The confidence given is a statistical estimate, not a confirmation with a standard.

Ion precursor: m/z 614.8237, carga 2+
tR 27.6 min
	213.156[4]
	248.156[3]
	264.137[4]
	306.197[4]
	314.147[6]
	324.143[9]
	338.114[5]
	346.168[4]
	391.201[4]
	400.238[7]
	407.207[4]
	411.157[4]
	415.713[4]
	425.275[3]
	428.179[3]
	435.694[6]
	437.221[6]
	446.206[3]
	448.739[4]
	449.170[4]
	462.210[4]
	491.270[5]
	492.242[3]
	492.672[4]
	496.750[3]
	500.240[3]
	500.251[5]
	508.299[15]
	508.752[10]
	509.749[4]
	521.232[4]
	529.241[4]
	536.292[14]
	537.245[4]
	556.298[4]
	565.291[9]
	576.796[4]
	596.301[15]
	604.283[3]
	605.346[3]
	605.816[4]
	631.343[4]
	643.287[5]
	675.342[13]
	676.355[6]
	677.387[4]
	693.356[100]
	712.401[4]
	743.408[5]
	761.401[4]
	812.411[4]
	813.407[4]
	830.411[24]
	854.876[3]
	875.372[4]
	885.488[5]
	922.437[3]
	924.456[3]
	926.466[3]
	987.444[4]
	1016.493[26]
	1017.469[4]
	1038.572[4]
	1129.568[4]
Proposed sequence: VLWHPQYGTK, probability 99%
PTMs: none; Chemical formula: C59H85N15O14; Backbone bonds with an ion: 8 of 9; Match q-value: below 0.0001; Source protein: Latexin (LXN, Q9BS40); Location: 199-208; Organism: Homo sapiens; Measured neutral mass: 1227.633 Da; Order not shown by the fragments: T9-K10
Peak labels: y6 (693.356), y8 (1016.493), y7 (830.411), a4 (508.299), y5 (596.301), b4 (536.292), y6-H2O (675.342), y8(2+) (508.752), y9(2+) (565.291), internal-WH (324.143), b6-H2O (743.408), prec-H2O(2+) (605.816), b2 (213.156), b6 (761.401), y9 (1129.568), y7(2+) (415.713), y7-H2O (812.411), y9-H2O(2+) (556.298), b7 (924.456), y8-NH3(2+) (500.240), y2 (248.156)

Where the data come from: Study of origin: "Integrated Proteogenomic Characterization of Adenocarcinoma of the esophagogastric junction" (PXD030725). Species sampled: Homo sapiens. Digestion protease: trypsin. Tandem mass spectra were obtained on autoflex.